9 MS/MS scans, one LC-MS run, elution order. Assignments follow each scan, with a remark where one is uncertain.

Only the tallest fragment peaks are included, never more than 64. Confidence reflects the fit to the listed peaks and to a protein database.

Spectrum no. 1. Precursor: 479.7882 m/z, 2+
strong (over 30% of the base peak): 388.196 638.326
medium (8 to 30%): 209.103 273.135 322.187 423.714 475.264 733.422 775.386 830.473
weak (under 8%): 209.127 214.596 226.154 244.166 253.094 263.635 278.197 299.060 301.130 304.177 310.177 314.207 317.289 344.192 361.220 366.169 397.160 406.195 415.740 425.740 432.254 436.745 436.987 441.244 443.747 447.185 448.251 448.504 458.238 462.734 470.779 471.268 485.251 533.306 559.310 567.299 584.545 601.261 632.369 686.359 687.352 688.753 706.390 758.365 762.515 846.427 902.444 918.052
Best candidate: KPTVTK[+72.0211]GR (tentative, 40%); alternatively other (tentative, 60%)
Identified fragments: 209.127 (b2-NH3), 226.154 (b2), 310.177 (b3-NH3), 415.740 (y7²⁺), 432.254 (y3), 470.779 (precursor-H2O²⁺), 471.268 (precursor-NH3²⁺), 533.306 (y4), 632.369 (y5), 733.422 (y6), 830.473 (y7)

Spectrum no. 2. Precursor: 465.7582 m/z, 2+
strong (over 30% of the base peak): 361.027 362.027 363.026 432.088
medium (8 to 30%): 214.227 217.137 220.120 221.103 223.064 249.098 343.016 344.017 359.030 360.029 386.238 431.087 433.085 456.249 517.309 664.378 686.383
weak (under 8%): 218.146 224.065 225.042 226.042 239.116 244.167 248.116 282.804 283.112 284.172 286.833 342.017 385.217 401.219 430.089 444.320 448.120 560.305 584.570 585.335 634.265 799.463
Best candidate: MITK[+72.0211]THK (tentative, 40%); alternatively other (tentative, 60%)
Identified fragments: 217.137 (a2), 284.172 (y2), 385.217 (y3), 585.335 (y4), 686.383 (y5), 799.463 (y6)

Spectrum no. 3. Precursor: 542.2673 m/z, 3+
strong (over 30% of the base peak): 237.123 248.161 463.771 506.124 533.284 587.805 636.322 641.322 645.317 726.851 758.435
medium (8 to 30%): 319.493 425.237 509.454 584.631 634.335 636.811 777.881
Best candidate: ATYDTK[+72.0211]RPNEETK (speculative, 35%); alternatively other (fair, 65%)
Identified fragments: 248.161 (y2), 587.805 (y9²⁺), 636.322 (y10-H2O²⁺), 636.811 (y10-NH3²⁺), 645.317 (y10²⁺), 726.851 (y11²⁺)

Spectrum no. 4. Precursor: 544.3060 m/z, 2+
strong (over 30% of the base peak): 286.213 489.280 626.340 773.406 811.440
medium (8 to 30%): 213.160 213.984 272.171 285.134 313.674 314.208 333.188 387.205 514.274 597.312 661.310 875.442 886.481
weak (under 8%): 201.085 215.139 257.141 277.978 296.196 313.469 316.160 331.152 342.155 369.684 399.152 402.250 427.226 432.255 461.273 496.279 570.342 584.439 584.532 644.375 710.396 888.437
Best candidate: K[+72.0211]IFHGVGTR selected as M+1 (good, 90%)
PTMs: lactylation on K1
Identified fragments: 257.141 (internal FH-CO), 285.134 (internal FH), 286.213 (a2), 296.196 (b2-H2O), 313.674 (y6²⁺), 314.208 (b2), 316.160 (y3-NH3), 333.188 (y3), 342.155 (internal FHG), 387.205 (y7²⁺), 432.255 (y4), 461.273 (b3), 489.280 (y5), 626.340 (y6), 773.406 (y7), 811.440 (b7), 886.481 (y8)

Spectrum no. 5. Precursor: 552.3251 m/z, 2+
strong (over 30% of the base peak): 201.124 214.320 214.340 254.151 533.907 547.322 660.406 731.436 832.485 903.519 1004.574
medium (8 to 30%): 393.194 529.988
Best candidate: VTATALK[+72.0211]TAR (fair, 75%); alternatively other (speculative, 25%)
Identified fragments: 201.124 (b2), 254.151 (b3-H2O), 547.322 (y4), 660.406 (y5), 731.436 (y6), 832.485 (y7), 903.519 (y8), 1004.574 (y9)

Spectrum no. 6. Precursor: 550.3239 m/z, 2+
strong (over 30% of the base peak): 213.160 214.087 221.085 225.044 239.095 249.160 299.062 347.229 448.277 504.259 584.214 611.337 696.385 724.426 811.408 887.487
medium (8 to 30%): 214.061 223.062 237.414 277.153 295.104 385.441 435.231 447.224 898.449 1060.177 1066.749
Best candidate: IVYLYTK[+72.0211]K (fair, 80%); alternatively IVYLYTKK[+72.0211] (speculative, 10%)
Same sequence; the site is what is uncertain.
Identified fragments, taking the likeliest candidate: 213.160 (b2), 347.229 (y2), 448.277 (y3), 611.337 (y4), 724.426 (y5), 887.487 (y6)

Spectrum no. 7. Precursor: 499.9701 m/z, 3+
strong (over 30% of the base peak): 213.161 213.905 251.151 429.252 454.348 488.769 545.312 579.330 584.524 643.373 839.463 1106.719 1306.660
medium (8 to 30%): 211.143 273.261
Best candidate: VLPVLHLK[+72.0211]NQHK (speculative, 30%); alternatively other (fair, 70%)
Identified fragments: 213.161 (b2), 429.252 (y10³⁺), 488.769 (y7²⁺), 545.312 (y8²⁺), 643.373 (y10²⁺)

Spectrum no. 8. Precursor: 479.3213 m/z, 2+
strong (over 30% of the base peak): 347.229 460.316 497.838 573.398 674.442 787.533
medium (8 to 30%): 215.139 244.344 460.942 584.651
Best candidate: GLLTILK[+72.0211]K (tentative, 60%); alternatively GLLTILKK[+72.0211] (speculative, 15%); alternatively other (speculative, 25%)
Same sequence; the site is what is uncertain.
Identified fragments, taking the likeliest candidate: 215.139 (internal LT), 347.229 (y2), 460.316 (y3), 573.398 (y4), 674.442 (y5), 787.533 (y6)

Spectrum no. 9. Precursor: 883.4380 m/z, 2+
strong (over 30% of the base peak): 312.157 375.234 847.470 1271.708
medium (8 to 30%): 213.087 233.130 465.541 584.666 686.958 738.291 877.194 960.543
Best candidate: ESYDPDVIPLFDK[+72.0211]R (tentative, 40%); alternatively other (tentative, 60%)
Identified fragments: 213.087 (internal DP), 312.157 (internal PDV), 375.234 (y2), 847.470 (y6), 960.543 (y7), 1271.708 (y10)

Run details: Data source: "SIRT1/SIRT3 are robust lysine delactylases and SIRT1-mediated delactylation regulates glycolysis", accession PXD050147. In terms of species, the sample is from Homo sapiens. HepG2 cell lysates were digested in solution with trypsin. Peptides were enriched with pan anti-Kla or pan anti-Kac antibody beads in NETN buffer, eluted with 0.1% TFA, and analysed label-free on a Q Exactive HF. Sample details: strain: HepG2; material: cells; health: hepatoblastoma; genotype: SIRT1 knockout; extract: lysine lactylation peptide enrichment (pan anti-Kla). Proteins were proteolysed with trypsin. Instrument: Q Exactive HF; fragmentation: HCD.